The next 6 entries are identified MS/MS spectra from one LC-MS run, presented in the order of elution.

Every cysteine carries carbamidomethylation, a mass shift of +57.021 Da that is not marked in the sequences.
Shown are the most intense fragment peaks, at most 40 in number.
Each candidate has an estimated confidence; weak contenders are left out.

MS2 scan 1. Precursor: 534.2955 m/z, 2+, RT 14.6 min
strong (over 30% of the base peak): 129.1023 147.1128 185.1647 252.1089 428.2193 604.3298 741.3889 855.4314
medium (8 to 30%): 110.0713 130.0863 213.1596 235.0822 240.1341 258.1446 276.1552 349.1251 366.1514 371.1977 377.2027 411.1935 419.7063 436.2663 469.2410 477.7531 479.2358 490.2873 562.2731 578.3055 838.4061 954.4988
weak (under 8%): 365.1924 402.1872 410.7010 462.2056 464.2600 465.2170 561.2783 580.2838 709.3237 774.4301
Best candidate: IVNHNLTEK [99%]
Interpreted peaks: 147.1128 [y(1)], 276.1552 [y(2)], 377.2027 [y(3)], 490.2873 [y(4)], 604.3298 [y(5)], 741.3889 [y(6)], 371.1977 [y(6)(2+)], 855.4314 [y(7)], 428.2193 [y(7)(2+)], 954.4988 [y(8)], 477.7531 [y(8)(2+)], 213.1596 [b(2)], 464.2600 [b(4)], 578.3055 [b(5)], 129.1023 [y(1)-18], 130.0863 [y(1)-17], 258.1446 [y(2)-18], 838.4061 [y(7)-17], 419.7063 [y(7)-17(2+)], 469.2410 [y(8)-17(2+)], 561.2783 [b(5)-17], 774.4301 [b(7)-18], 185.1647 [a(2)], 436.2663 [a(4)], 252.1089 [int NH], 365.1924 [int HNL], 366.1514 [int NHN], 465.2170 [int VNHN], 479.2358 [int NHNL], 110.0713 [imm. H]

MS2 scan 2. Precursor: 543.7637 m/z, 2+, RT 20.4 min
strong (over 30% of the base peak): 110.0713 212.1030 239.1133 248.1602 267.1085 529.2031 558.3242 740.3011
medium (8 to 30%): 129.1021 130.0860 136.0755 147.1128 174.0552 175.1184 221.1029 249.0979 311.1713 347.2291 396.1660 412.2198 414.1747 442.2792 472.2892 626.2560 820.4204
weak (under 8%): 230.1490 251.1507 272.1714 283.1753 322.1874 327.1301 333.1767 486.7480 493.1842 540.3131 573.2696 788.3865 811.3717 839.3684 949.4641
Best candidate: HEFDPNVTK [99%]
Interpreted peaks: 147.1128 [y(1)], 248.1602 [y(2)], 347.2291 [y(3)], 558.3242 [y(5)], 820.4204 [y(7)], 949.4641 [y(8)], 267.1085 [b(2)], 414.1747 [b(3)], 529.2031 [b(4)], 626.2560 [b(5)], 740.3011 [b(6)], 839.3684 [b(7)], 129.1021 [y(1)-18], 130.0860 [y(1)-17], 230.1490 [y(2)-18], 540.3131 [y(5)-18], 249.0979 [b(2)-18], 396.1660 [b(3)-18], 239.1133 [a(2)], 811.3717 [a(7)], 212.1030 [int PN], 311.1713 [int PNV], 327.1301 [int DPN], 412.2198 [int PNVT], 110.0713 [imm. H]

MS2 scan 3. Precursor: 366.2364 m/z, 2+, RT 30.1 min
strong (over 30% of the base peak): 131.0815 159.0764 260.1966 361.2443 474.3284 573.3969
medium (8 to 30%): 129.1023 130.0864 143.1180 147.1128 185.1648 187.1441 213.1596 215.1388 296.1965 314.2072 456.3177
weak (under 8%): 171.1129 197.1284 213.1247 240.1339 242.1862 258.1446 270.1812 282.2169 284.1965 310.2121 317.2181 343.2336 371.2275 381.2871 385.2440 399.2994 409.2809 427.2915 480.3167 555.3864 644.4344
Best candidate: SAVLTLK [99%]
Interpreted peaks: 147.1128 [y(1)], 260.1966 [y(2)], 361.2443 [y(3)], 474.3284 [y(4)], 573.3969 [y(5)], 644.4344 [y(6)], 159.0764 [b(2)], 258.1446 [b(3)], 371.2275 [b(4)], 129.1023 [y(1)-18], 130.0864 [y(1)-17], 242.1862 [y(2)-18], 343.2336 [y(3)-18], 456.3177 [y(4)-18], 555.3864 [y(5)-18], 314.2072 [y(6)-17(2+)], 240.1339 [b(3)-18], 131.0815 [a(2)], 143.1180 [int AV-28], 171.1129 [int AV], 185.1648 [int VL-28], 187.1441 [int LT-28], 197.1284 [int LT-18], 213.1596 [int VL], 215.1388 [int LT], 284.1965 [int AVL], 385.2440 [int AVLT], 427.2915 [int VLTL]

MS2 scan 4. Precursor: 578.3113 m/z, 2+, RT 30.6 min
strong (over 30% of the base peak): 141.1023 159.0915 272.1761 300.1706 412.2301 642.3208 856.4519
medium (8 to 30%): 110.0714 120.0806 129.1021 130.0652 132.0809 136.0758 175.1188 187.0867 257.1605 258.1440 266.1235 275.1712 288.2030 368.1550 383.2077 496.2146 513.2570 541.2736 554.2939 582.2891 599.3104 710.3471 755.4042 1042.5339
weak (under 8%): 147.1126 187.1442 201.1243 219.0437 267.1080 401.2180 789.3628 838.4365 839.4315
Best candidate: LWTLTEHQK [99%]
Interpreted peaks: 147.1126 [y(1)], 275.1712 [y(2)], 412.2301 [y(3)], 541.2736 [y(4)], 642.3208 [y(5)], 755.4042 [y(6)], 856.4519 [y(7)], 1042.5339 [y(8)], 300.1706 [b(2)], 401.2180 [b(3)], 129.1021 [y(1)-18], 257.1605 [y(2)-18], 258.1440 [y(2)-17], 838.4365 [y(7)-18], 839.4315 [y(7)-17], 513.2570 [y(8)-17(2+)], 383.2077 [b(3)-18], 272.1761 [a(2)], 266.1235 [int HQ], 267.1080 [int EH], 368.1550 [int TEH], 496.2146 [int TEHQ], 110.0714 [imm. H], 159.0915 [imm. W]

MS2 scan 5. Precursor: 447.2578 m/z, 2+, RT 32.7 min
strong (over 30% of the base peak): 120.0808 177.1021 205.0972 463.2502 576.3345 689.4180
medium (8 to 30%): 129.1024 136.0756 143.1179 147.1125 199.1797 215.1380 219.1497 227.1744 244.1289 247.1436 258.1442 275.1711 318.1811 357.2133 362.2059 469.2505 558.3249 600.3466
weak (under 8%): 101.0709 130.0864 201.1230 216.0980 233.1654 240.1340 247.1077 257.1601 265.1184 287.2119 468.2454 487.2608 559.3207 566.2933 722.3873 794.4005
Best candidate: GFILTSQK [99%]
Interpreted peaks: 147.1125 [y(1)], 275.1711 [y(2)], 362.2059 [y(3)], 463.2502 [y(4)], 576.3345 [y(5)], 689.4180 [y(6)], 205.0972 [b(2)], 318.1811 [b(3)], 129.1024 [y(1)-18], 130.0864 [y(1)-17], 257.1601 [y(2)-18], 258.1442 [y(2)-17], 558.3249 [y(5)-18], 177.1021 [a(2)], 199.1797 [int IL-28], 215.1380 [int LT], 216.0980 [int SQ], 227.1744 [int IL], 101.0709 [imm. Q], 120.0808 [imm. F]

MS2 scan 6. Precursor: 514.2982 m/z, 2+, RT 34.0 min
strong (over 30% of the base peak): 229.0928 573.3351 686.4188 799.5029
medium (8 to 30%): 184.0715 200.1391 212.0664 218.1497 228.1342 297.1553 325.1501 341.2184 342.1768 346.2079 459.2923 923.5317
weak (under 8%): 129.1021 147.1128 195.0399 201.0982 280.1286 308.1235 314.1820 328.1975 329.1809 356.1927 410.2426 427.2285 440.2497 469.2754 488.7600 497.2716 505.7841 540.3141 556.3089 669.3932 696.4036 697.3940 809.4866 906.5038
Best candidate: NNILNLQAK [99%]
Interpreted peaks: 147.1128 [y(1)], 218.1497 [y(2)], 346.2079 [y(3)], 459.2923 [y(4)], 573.3351 [y(5)], 686.4188 [y(6)], 799.5029 [y(7)], 229.0928 [b(2)], 342.1768 [b(3)], 129.1021 [y(1)-18], 200.1391 [y(2)-18], 328.1975 [y(3)-18], 329.1809 [y(3)-17], 556.3089 [y(5)-17], 669.3932 [y(6)-17], 212.0664 [b(2)-17], 325.1501 [b(3)-17], 201.0982 [a(2)], 314.1820 [a(3)], 505.7841 [precursor-17(2+)], 228.1342 [int NI], 341.2184 [int NIL], 356.1927 [int NLQ], 427.2285 [int NLQA], 469.2754 [int LNLQ]

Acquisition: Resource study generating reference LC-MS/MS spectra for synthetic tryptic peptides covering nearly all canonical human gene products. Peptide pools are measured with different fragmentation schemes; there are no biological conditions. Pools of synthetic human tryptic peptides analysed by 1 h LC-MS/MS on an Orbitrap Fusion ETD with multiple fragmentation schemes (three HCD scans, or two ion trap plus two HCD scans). Experimental condition: run type: standard. Fragmentation was carried out by HCD. The peptides are synthetic standards.